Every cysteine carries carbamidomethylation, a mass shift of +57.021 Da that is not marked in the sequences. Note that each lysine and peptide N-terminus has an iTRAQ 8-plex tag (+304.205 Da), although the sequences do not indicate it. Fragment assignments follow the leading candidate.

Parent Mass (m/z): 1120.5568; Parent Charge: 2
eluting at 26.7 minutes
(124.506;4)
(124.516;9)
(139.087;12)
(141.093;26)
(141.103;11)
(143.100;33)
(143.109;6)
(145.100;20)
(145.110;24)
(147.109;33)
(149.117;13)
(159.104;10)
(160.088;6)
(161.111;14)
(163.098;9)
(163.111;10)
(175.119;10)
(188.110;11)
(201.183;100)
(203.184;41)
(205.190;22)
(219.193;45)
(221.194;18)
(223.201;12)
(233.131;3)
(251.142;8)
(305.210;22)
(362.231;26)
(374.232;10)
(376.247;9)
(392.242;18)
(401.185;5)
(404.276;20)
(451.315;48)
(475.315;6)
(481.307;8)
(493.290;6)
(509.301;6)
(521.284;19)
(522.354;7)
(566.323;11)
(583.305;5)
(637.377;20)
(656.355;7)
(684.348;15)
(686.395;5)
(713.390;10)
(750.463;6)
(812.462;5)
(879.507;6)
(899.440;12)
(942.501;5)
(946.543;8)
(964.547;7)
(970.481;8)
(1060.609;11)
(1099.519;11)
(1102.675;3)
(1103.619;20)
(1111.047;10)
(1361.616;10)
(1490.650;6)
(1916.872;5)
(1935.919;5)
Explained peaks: y1+ (451.315), intact tag (305.210), y3+ (637.377), b2+ (521.284), b1+ (392.242), b3+ (684.348), b5+ (899.440), b7+ (1099.519), b9+ (1361.616), b6+ (970.481), a3+ (656.355), a2+ (493.290), b10+ (1490.650), y5+ (879.507), y4+ (750.463)
Top hit: SEYSQAEFDEIGEK
Probability correct: 99%
Chemical formula: C84[13C]14H150N22[15N]2O35 | Explained intensity: 23% | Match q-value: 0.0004 | Species: Microcystis aeruginosa | Observed mass: 2239.099 Da | Order not shown by the fragments: S4-Q5, F8-D9, G12-E13

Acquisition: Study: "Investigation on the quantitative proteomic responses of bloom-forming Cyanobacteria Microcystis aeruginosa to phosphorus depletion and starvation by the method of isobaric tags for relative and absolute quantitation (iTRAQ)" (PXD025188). organism=Microcystis aeruginosa. The sample: strain: FACHB-905; material: cells; medium: BG-11 with varied phosphorus; time: 7 days; mixed conditions: phosphorus 5.4 mg/L (2 replicates), 0.054 mg/L (3 replicates), 0 mg/L (3 replicates); fraction: SCX fraction 5. Enzymatic digestion was performed using trypsin. Spectra were recorded on Q Exactive HF using HCD fragmentation.